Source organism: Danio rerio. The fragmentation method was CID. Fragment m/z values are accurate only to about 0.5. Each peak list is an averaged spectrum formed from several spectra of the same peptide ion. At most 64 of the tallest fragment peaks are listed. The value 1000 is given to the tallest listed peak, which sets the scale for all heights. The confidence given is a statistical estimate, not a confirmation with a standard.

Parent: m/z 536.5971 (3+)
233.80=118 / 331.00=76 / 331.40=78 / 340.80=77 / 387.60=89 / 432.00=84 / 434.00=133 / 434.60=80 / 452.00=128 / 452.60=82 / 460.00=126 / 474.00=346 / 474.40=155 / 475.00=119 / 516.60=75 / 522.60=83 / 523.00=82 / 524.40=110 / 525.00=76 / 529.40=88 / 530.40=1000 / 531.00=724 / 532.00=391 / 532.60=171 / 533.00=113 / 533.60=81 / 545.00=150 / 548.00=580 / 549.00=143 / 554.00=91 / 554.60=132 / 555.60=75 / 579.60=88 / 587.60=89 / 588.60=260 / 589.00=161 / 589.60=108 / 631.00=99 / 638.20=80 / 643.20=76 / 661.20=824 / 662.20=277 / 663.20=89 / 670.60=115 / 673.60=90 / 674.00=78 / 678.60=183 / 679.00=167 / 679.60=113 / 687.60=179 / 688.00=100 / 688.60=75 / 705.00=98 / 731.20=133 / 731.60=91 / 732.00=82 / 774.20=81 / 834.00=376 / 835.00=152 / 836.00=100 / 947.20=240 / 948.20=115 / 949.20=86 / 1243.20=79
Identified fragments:
y2: 233.80
y4: 434.00
y5: 548.00
y6: 661.20
y6++: 331.00
y7: 774.20
y7++: 387.60
y8++: 452.00
y9++: 532.60
y10++: 588.60
y11++: 638.20
b4: 432.00
b5: 545.00
b6: 705.00
b7: 834.00
b8: 947.20
b8++: 474.00
b10++: 587.60
b11++: 631.00
b12++: 687.60
b13++: 731.20
y6-H2O: 643.20
b12-H2O++: 678.60
y5 13C: 549.00
y6 13C: 662.20
b7 13C: 835.00
b8 13C: 948.20
Best match: DGC(cam)VLC(cam)ELINSLSK (confidence 99%)
Modified residues: carbamidomethylation on C3 and carbamidomethylation on C6
Backbone bonds with an ion: 11 of 13
Stretches of unproven order: D1-C3